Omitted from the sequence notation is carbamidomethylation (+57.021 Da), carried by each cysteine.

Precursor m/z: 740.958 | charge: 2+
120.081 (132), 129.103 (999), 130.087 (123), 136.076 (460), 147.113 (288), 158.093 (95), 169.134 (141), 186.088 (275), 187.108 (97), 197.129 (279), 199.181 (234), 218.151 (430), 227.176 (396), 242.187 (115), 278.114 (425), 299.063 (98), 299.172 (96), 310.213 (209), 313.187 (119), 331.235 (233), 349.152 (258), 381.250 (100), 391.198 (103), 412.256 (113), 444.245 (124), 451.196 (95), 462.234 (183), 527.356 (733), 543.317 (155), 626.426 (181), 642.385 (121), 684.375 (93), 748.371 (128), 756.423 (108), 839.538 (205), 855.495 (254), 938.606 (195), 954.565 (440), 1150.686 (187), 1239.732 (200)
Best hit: KLSDVVNVVPVIAK (confidence 99%)
Modified residues: none
Matched intensity: 66%
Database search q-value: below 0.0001
From protein: Septin-type G domain-containing protein (FUG_LOCUS355997, A0A2H3FXA9)
Organism: Gibberella zeae
Assignments:
- 129.10: y1-H2O
- 130.09: y1-NH3
- 147.11: y1
- 169.13: int(VP-CO)
- 197.13: int(VP)
- 218.15: y2
- 242.19: b2
- 310.21: int(PVI)
- 313.19: int(VVN)
- 331.24: y3
- 381.25: int(PVIA)
- 412.26: int(VVNV)
- 444.25: b4
- 527.36: y5
- 543.32: b5
- 626.43: y6
- 642.39: b6
- 756.42: b7
- 839.54: y8
- 855.50: b8
- 938.61: y9
- 954.57: b9
- 1150.69: b11
- 1239.73: y12

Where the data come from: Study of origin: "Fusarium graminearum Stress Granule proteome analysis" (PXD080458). The sample comes from Fusarium graminearum. Recorded for this sample: extract: stress granule-enriched fraction. Protease for the digest: trypsin. Run on Q Exactive.